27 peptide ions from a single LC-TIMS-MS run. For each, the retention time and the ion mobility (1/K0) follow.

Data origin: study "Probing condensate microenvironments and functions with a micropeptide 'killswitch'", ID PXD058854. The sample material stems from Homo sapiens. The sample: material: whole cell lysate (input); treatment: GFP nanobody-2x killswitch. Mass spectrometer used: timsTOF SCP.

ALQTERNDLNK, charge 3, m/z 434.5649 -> 1/K0 0.736, RT 12.6 min
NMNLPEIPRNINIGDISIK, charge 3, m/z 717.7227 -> 1/K0 0.892, RT 50.4 min
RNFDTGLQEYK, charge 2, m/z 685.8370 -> 1/K0 0.988, RT 21.7 min
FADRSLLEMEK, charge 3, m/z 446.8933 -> 1/K0 0.760, RT 30.5 min
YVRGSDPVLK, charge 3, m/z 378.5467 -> 1/K0 0.695, RT 15.9 min
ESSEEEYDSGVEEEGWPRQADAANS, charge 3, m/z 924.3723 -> 1/K0 0.993, RT 29.9 min
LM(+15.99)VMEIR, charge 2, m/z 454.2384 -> 1/K0 0.820, RT 30.2 min
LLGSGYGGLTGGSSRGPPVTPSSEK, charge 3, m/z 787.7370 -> 1/K0 0.935, RT 30.8 min
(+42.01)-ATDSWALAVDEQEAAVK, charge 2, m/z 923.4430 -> 1/K0 1.196, RT 46.1 min
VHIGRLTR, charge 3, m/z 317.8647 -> 1/K0 0.691, RT 14.5 min
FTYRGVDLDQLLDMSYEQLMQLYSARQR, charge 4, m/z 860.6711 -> 1/K0 1.067, RT 62.9 min
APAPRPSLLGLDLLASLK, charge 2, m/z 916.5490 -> 1/K0 1.201, RT 58.3 min
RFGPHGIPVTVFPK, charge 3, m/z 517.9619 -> 1/K0 0.858, RT 35.0 min
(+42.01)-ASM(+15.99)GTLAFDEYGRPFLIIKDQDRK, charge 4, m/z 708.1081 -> 1/K0 0.914, RT 46.2 min
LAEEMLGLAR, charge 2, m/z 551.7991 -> 1/K0 0.871, RT 36.7 min
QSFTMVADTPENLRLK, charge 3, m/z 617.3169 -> 1/K0 0.905, RT 38.1 min
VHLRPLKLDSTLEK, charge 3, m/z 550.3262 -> 1/K0 0.881, RT 27.3 min
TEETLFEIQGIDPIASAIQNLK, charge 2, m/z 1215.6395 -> 1/K0 1.355, RT 62.5 min
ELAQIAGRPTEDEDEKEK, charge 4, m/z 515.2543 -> 1/K0 0.844, RT 17.4 min
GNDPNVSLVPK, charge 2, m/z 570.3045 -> 1/K0 0.886, RT 25.9 min
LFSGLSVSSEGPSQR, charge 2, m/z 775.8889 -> 1/K0 1.020, RT 33.4 min
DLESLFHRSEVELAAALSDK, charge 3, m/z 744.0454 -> 1/K0 0.921, RT 60.3 min
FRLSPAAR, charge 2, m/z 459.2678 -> 1/K0 0.832, RT 19.0 min
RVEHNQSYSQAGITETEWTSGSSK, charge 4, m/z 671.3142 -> 1/K0 0.963, RT 23.5 min
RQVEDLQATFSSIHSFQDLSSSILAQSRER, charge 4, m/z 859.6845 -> 1/K0 1.106, RT 51.8 min
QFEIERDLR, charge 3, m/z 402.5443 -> 1/K0 0.744, RT 27.5 min
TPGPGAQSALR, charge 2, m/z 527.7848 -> 1/K0 0.865, RT 16.0 min